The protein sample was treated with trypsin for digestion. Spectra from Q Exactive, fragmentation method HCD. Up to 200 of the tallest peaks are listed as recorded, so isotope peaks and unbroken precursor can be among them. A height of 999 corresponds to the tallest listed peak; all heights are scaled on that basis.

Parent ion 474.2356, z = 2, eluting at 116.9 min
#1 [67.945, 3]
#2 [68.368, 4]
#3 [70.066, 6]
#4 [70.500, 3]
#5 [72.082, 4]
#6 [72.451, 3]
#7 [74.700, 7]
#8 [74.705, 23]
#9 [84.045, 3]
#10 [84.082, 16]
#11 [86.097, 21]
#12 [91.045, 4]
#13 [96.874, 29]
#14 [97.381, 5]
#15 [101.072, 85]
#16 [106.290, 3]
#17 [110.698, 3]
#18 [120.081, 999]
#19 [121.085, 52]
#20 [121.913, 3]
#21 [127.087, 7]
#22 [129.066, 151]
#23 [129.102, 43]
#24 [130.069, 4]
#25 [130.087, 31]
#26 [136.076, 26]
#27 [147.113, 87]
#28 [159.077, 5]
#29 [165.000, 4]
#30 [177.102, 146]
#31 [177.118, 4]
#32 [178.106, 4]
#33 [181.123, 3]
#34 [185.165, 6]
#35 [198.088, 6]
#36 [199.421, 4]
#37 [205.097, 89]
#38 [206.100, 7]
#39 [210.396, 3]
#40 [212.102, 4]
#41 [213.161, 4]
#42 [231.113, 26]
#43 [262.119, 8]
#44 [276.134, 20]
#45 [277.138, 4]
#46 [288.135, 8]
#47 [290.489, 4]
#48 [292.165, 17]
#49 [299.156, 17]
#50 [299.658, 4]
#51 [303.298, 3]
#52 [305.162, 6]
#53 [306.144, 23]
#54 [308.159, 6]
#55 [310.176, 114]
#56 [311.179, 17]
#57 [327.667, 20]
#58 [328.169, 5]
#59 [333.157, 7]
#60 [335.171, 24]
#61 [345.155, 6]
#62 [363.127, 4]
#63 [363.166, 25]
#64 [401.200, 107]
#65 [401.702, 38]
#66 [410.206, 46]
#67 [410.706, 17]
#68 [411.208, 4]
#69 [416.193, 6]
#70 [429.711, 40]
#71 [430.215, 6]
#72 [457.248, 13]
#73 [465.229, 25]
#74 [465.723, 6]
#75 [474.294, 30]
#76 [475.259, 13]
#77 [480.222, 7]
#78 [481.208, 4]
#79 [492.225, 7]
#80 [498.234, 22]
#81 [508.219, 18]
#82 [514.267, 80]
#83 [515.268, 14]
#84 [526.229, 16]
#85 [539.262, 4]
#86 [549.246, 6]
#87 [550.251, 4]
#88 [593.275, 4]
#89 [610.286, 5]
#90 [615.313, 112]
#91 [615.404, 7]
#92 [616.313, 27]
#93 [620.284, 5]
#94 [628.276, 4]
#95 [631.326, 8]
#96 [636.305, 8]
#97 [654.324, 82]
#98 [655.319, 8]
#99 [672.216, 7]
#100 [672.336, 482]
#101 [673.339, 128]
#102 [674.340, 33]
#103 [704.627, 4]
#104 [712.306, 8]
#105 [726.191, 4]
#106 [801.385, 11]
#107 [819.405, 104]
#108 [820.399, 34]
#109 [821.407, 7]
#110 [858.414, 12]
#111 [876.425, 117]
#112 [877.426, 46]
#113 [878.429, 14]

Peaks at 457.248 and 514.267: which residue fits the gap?
Observed 57.019, residue mass 57.021, matched to glycine (G).

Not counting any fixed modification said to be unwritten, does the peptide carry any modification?
Negative.

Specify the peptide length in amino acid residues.
It has 9 residues.

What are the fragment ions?
| m/z | ion |
|---|---|
| 120.081 | Imm-F |
| 672.336 | y6 |
| 129.066 | b2 |
| 177.102 | GF-CO internal |
| 673.339 | y6 isotope |
| 876.425 | y8 |
| 310.176 | y2 |
| 615.313 | y5 |
| 401.200 | y7-H2O 2+ |
| 819.405 | y7 |
| 205.097 | GF internal |
| 147.113 | y1 |
| 101.072 | a2 |
| 654.324 | y6-H2O |
| 514.267 | y4 |
| 121.085 | Imm-F isotope |
| 877.426 | y8 isotope |
| 410.206 | y7 2+ |
| 129.102 | y1-H2O |
| 429.711 | y8-H2O 2+ |
| 401.702 | y7-H2O 2+ isotope |
| 674.340 | y6 2nd isotope |
| 130.087 | y1-NH3 |
| 616.313 | y5 isotope |
| 136.076 | Imm-Y |
| 465.229 | parent-H2O 2+ |
| 363.166 | GFGT internal |
| 306.144 | FGT internal |
| 327.667 | y6-H2O 2+ |
| 276.134 | b3 |
| 311.179 | y2 isotope |
| 299.156 | y5-H2O 2+ |
| 410.706 | y7 2+ isotope |
| 292.165 | y2-H2O |
| 84.082 | Imm-K-NH3 |
| 878.429 | y8 2nd isotope |
| 515.268 | y4 isotope |
| 457.248 | y3 |
| 858.414 | y8-H2O |
| 288.135 | FGT-H2O internal |
| 262.119 | GFG internal |
| 206.100 | GF internal isotope |
| 333.157 | b4 |
| 305.162 | a4 |
| 465.723 | parent-NH3 2+ |
| 430.215 | y8-H2O 2+ isotope |
| 308.159 | y5 2+ |
| 416.193 | b5-H2O |
| 328.169 | y6-H2O 2+ isotope |
| 620.284 | b7-H2O |
| 159.077 | GT internal |
| 411.208 | y7 2+ 2nd isotope |
| 130.069 | b2 isotope |
| 299.658 | y5-H2O 2+ isotope |
| 277.138 | b3 isotope |
| 178.106 | GF-CO internal isotope |

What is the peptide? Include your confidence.
* AGFGTGFYK (prob. 0.99)

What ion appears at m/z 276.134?
It is b3 at m/z 276.134: the first 3 residues (AGF), charge 1+.

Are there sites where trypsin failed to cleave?
None present.

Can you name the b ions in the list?
b2, b3 and b4.